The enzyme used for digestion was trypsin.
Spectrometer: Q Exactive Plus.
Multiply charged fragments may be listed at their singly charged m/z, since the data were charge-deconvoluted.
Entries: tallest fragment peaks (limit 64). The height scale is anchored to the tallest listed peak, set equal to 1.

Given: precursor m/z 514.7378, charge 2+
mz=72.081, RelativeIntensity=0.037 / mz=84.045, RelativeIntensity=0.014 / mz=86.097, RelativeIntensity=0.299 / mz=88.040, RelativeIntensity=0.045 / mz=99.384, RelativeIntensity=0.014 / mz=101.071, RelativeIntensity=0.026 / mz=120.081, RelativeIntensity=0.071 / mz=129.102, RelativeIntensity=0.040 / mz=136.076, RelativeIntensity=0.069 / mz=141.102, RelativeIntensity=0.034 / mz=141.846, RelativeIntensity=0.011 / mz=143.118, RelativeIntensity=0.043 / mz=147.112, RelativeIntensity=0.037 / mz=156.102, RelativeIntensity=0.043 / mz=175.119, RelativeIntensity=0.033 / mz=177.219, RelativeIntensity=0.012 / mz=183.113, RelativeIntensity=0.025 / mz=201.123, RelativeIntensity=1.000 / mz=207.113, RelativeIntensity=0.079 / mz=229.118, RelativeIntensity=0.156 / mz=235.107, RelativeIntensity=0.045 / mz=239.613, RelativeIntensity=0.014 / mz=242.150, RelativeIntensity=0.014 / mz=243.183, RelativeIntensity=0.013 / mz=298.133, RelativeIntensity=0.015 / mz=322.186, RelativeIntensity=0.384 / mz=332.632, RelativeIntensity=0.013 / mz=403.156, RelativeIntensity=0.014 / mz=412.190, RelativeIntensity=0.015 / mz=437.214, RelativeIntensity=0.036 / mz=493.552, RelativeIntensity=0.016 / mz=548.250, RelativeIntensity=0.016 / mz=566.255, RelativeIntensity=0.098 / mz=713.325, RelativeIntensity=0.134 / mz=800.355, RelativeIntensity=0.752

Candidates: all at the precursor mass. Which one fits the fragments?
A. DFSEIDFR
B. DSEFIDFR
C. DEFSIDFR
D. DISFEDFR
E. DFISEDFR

D: DISFEDFR. Ion types: b and y; matched: 3 for A, 3 for B, 3 for C, 7 for D and 4 for E.

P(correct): 0.99
Annotation:
201.123,a2
800.355,y6
322.186,y2
86.097,Imm-L/I
229.118,b2
713.325,y5
566.255,y4
207.113,int(SF-CO)
120.081,Imm-F
88.040,a1
235.107,int(SF)
437.214,y3
175.119,y1
548.250,y4-H2O
84.045,Imm-E-H2O